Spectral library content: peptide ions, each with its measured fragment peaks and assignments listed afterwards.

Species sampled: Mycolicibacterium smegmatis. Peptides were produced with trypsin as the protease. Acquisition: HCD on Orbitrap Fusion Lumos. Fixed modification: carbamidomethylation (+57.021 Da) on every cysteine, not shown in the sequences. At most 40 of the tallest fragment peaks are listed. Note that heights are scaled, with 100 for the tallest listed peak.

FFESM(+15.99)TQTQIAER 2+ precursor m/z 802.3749
	153.253;11
	175.118;16 y1
	178.224;32
	186.107;17
	213.115;14
	218.226;13
	245.279;18
	267.148;100 a2
	267.379;15
	295.143;45 b2
	304.160;20 y2
	375.197;40 y3
	488.280;28 y4
	551.545;16
	616.339;48 y5
	717.384;56 y6
	718.990;16
	806.606;20
	845.448;22 y7
	946.488;56 y8
	1116.549;34
	1180.553;18 y10
	1195.545;18
	1245.594;20 y11-CH4SO
How sure: high

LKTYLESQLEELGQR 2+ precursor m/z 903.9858
	147.064;13
	147.072;17
	147.088;24
	147.096;18
	147.103;9
	175.118;15 y1
	242.185;65 b2
	258.144;10
	265.117;20 TY internal
	281.195;17
	343.232;23 b3
	350.886;11
	360.198;25 y3
	373.242;10
	378.200;13 TYL internal
	403.198;11
	411.381;10
	461.276;11
	473.281;34 y4
	475.558;11
	506.295;19 b4
	602.324;32 y5
	619.377;15 b5
	731.364;33 y6
	738.908;12
	844.449;29 y7
	847.440;22 y14++
	894.974;36 parent-H2O++
	895.474;47 parent-NH3++
	972.506;25 y8
	1059.537;98 y9
	1103.005;11
	1170.563;17 y10-H2O
	1188.580;100 y10
	1301.664;68 y11
	1447.754;13 b12
	1464.726;43 y12
	1547.743;12
	1565.772;66 y13
	1570.185;10
How sure: high